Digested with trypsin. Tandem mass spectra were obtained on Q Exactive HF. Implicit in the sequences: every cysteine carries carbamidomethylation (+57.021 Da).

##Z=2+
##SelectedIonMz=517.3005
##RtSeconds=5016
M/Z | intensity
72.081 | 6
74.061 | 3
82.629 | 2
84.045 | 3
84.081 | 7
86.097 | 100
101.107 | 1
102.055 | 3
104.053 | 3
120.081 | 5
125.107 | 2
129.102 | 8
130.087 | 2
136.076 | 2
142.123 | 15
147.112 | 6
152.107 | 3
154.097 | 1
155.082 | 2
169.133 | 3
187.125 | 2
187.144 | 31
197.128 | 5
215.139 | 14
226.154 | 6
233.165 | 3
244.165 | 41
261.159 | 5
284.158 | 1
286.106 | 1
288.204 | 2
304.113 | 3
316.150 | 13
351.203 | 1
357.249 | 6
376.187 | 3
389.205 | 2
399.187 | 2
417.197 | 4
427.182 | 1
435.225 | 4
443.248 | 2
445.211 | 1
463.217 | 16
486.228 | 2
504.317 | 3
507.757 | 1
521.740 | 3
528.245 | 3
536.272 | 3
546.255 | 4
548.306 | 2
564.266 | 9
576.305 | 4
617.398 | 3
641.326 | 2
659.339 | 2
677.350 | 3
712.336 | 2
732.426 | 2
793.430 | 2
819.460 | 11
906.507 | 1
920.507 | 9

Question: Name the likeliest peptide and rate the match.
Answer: ITSDIFIPK (confidence 0.99)

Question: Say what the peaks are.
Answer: 86.097 L/I immonium, 244.165 y2, 187.144 a2, 463.217 int SDIF, 215.139 b2, 316.150 int SDI, 819.460 y7, 920.507 y8, 129.102 y1-H2O, 84.081 K-NH3 immonium, 226.154 y2-H2O, 147.112 y1, 357.249 y3, 197.128 b2-H2O, 120.081 F immonium, 261.159 int IF, 417.197 b4, 304.113 int TSD, 617.398 y5, 233.165 int IF-CO, 504.317 y4, 74.061 T immonium, 376.187 int DIF, 677.350 b6, 659.339 b6-H2O, 732.426 y6, 399.187 b4-H2O, 130.087 y1-NH3, 389.205 a4, 284.158 b3-H2O, 101.107 K immonium

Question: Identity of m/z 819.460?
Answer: m/z 819.460 is identified as y7, representing the last 7 residues (SDIFIPK), charge 1+.